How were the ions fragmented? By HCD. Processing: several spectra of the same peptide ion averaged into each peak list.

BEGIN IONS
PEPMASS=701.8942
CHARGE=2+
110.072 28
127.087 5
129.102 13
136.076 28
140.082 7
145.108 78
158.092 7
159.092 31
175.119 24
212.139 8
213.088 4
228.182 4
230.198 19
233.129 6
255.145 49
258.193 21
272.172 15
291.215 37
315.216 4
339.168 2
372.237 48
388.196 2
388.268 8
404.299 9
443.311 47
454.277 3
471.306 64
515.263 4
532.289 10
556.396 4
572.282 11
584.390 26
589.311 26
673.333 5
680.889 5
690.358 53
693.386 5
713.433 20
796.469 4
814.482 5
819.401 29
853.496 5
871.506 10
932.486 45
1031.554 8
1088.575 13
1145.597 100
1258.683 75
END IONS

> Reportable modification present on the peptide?
Yes, list an iTRAQ 4-plex tag on the N-terminus.

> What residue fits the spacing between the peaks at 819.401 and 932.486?
Difference 113.085, in line with leucine or isoleucine (L/I) (residue mass 113.084).

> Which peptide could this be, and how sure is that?
(+144.10)-IGGVIETGPYPR
Confidence: almost certain
Other possibilities: none found

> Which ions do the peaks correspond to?
1145.597 [y11], 145.108 [intact tag], 471.306 [b4], 690.358 [y6], 255.145 [y2-NH3], 372.237 [b3], 443.311 [a4], 932.486 [y8], 819.401 [y7], 136.076 [immonium Y], 584.390 [b5], 589.311 [y5], 175.119 [y1], 258.193 [b1], 713.433 [b6], 230.198 [a1], 272.172 [y2], 1088.575 [y10], 572.282 [y5-NH3], 532.289 [y4], 871.506 [b8], 1031.554 [y9], 158.092 [y1-NH3], 814.482 [b7], 693.386 [p-NH3++], 673.333 [y6-NH3], 853.496 [b8-H2O], 556.396 [a5], 515.263 [y4-NH3], 315.216 [b2], 796.469 [b7-H2O]

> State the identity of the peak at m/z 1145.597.
It is y11 at m/z 1145.597: the last 11 residues (GGVIETGPYPR), charge 1+.

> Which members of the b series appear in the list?
b1, b2, b3, b4, b5, b6, b7 and b8.

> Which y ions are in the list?
y1, y2, y4, y5, y6, y7, y8, y9, y10 and y11.